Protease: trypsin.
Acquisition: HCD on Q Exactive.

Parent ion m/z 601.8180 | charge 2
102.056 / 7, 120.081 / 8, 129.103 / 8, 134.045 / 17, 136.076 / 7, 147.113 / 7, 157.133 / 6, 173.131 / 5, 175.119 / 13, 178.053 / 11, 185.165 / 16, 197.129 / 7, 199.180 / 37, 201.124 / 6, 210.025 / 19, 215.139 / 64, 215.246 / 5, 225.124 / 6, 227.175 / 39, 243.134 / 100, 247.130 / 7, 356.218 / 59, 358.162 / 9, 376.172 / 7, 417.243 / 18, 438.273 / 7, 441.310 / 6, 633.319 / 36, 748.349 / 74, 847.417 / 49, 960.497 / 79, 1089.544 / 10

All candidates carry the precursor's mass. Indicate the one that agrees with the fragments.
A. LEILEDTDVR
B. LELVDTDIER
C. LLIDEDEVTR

Candidate B: LELVDTDIER.

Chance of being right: 99%
Annotated peaks:
175.12  y1
417.24  y3
633.32  y5
748.35  y6
847.42  y7
960.50  y8
1089.54  y9
243.13  b2
356.22  b3
225.12  b2-H2O
215.14  a2
358.16  internal DIE
102.06  immonium E